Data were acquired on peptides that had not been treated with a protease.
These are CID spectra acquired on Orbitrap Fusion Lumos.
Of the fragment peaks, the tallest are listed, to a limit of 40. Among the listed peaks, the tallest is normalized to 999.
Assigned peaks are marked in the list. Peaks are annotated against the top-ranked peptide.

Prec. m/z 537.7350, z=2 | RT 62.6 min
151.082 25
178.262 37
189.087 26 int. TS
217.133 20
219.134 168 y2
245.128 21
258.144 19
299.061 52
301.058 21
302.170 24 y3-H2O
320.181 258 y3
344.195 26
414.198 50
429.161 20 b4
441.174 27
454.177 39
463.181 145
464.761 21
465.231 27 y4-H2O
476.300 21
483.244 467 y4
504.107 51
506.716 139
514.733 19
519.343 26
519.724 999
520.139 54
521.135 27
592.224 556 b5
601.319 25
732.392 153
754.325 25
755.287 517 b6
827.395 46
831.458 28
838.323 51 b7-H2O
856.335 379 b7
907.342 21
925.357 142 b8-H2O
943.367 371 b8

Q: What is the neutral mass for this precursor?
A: 1073.455 Da. Working: subtract the proton mass 1.00728 from the m/z, then multiply by 2.

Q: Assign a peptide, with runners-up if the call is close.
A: SPEDYYTSL [almost certain, 99%]

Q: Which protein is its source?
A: Endothelial PAS domain-containing protein 1 (EPAS1, Q99814), residues 484 to 492.